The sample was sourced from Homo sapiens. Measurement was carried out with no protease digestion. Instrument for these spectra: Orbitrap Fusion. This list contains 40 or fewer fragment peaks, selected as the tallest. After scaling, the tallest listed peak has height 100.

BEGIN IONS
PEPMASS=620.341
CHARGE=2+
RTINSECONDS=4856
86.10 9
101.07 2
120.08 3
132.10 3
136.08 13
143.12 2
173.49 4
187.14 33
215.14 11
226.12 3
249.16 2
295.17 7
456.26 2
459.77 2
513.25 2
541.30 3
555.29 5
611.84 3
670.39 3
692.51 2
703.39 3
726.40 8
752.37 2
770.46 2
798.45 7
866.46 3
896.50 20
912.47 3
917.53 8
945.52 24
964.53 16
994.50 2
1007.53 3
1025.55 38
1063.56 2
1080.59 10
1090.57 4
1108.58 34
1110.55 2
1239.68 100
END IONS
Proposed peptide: TLEGIRQFYI
Probability correct: 99%
Explained intensity: 85%; Cleavages seen: 7 of 9; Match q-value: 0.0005; Source protein: Eukaryotic initiation factor 4A-I (EIF4A1, P60842); Protein positions: 242-251; Order not shown by the fragments: T1-L2, G4-I5
Fragment ions: Imm-L/I = 86.10, Imm-Q = 101.07, Imm-F = 120.08, y1 = 132.10, Imm-Y = 136.08, a2 = 187.14, b2 = 215.14, y2 = 295.17, internal-EGIR = 456.26, b6 = 670.39, y5 = 726.40, a7 = 770.46, b7 = 798.45, y7 = 896.50, a8 = 917.53, b8 = 945.52, y8-H2O = 1007.53, y8 = 1025.55, a9 = 1080.59, b9-H2O = 1090.57, b9 = 1108.58, precursor = 1239.68